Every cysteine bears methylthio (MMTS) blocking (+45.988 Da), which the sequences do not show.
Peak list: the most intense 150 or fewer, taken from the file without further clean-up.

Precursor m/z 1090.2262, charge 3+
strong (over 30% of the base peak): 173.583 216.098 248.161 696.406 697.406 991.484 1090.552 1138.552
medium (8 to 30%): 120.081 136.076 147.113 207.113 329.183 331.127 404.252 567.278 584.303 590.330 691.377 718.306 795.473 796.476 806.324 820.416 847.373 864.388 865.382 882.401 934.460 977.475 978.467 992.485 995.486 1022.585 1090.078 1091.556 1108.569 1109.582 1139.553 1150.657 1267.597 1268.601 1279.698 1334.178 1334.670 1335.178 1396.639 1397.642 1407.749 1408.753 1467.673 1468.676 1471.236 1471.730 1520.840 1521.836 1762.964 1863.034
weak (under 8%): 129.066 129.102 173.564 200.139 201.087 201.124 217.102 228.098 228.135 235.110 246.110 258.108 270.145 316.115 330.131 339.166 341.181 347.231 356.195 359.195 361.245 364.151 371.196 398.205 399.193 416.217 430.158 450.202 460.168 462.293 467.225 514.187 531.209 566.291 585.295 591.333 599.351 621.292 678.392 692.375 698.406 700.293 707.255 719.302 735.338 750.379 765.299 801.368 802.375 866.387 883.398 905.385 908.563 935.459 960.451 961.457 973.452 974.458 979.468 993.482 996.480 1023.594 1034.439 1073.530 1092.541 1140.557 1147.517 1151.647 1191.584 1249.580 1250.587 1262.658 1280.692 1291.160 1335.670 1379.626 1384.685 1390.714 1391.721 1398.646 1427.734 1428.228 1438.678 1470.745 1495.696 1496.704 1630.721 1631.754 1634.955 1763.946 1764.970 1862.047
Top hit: TNLSSVSDCVQQVVELLQEQNIVPHTTIK
Assignment confidence: 98%
Chemical formula: C139H234N38O48S2; Precursor error: +2.7 ppm; Backbone bonds with an ion: 18 of 28; Measured neutral mass: 3267.657 Da
Ion assignments: 147.113: y(1) | 361.245: y(3) | 462.293: y(4) | 599.351: y(5) | 696.406: y(6) | 795.473: y(7) | 908.563: y(8) | 1022.585: y(9) | 1150.657: y(10) | 1279.698: y(11) | 1407.749: y(12) | 1520.840: y(13) | 1762.964: y(15) | 1862.047: y(16) | 1334.178: y(23)++ | 1470.745: y(26)++ | 216.098: b(2) | 329.183: b(3) | 416.217: b(4) | 129.102: y(1)-H2O | 678.392: y(6)-H2O | 1262.658: y(11)-NH3 | 1390.714: y(12)-NH3 | 398.205: b(4)-H2O | 399.193: b(4)-NH3 | 584.303: b(6)-H2O | 585.295: b(6)-NH3 | 1034.439: b(10)-H2O | 356.195: int. VQQ | 371.196: int. LQE | 217.102: b(2) iso1 | 697.406: y(6) iso1 | 698.406: y(6) iso2 | 796.476: y(7) iso1 | 1023.594: y(9) iso1 | 1280.692: y(11) iso1 | 1334.670: y(23)++ iso1 | 1335.178: y(23)++ iso2 | 1335.670: y(23)++ iso3 | 1391.721: y(12)-NH3 iso1 | 1408.753: y(12) iso1 | 1471.236: y(26)++ iso1 | 1471.730: y(26)++ iso2 | 1521.836: y(13) iso1
Probable co-eluting peptide: SGTIFDNFLITNDEAYAEEFGNETWGVTK (3+, m/z 1090.17): 246.110: b(3) | 248.161: y(2) | 347.231: y(3) | 359.195: b(4) | 404.252: y(4) | 590.330: y(5) | 621.292: b(6) | 691.377: y(6) | 820.416: y(7) | 882.401: b(8) | 934.460: y(8) | 991.484: y(9) | 995.486: b(9) | 1108.569: b(10) | 1138.552: y(10) | 1267.597: y(11) | 1396.639: y(12) | 1438.678: b(13) | 1467.673: y(13)

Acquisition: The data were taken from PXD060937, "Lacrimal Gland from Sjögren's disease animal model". The sample was obtained from Mus musculus. Recorded for this sample: material: lacrimal gland; strain: BALB/c; health: healthy control; time: 38 weeks of age; extract: urea lysate, S-Trap tryptic digest. enzyme=trypsin. The fragmentation method was HCD, and the measurements were made on Orbitrap Fusion ETD.